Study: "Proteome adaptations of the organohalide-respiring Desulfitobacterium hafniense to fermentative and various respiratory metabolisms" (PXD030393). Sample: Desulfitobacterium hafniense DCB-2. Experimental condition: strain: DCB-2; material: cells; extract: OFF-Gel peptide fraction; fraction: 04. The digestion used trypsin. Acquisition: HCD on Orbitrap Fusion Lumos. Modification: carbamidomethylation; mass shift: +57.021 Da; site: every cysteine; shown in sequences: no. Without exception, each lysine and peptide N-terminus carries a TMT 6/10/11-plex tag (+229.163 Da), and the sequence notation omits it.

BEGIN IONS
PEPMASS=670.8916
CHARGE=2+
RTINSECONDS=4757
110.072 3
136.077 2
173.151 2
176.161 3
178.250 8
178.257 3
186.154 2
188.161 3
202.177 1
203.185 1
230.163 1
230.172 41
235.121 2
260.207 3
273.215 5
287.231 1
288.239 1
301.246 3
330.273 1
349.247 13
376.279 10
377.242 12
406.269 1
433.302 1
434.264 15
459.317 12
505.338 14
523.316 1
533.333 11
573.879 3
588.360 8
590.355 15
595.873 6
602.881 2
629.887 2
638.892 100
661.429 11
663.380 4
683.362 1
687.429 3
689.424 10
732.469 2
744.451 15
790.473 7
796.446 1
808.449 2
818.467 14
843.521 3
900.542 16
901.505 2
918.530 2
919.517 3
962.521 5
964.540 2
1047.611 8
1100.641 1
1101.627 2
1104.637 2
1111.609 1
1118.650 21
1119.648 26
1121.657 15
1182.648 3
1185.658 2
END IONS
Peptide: FGVGVEM[Oxidation]K
Match confidence: almost certain
PTMs: oxidation on M7
Precursor error: +8.3 ppm
Share of listed intensity explained: 68%
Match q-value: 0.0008
Measured neutral mass: 1339.769 Da
Assigned peaks: 230.172 (intact tag) | 349.247 (a1) | 376.279 (y1) | 377.242 (b1) | 406.269 (a2) | 434.264 (b2) | 459.317 (y2-CH4SO) | 505.338 (a3) | 523.316 (y2) | 533.333 (b3) | 588.360 (y3-CH4SO) | 590.355 (b4) | 638.892 (precursor-CH4SO++) | 661.429 (a5) | 687.429 (y4-CH4SO) | 689.424 (b5) | 744.451 (y5-CH4SO) | 790.473 (a6) | 808.449 (y5) | 818.467 (b6) | 843.521 (y6-CH4SO) | 900.542 (y7-CH4SO) | 901.505 (b7-CH4SO) | 964.540 (y7)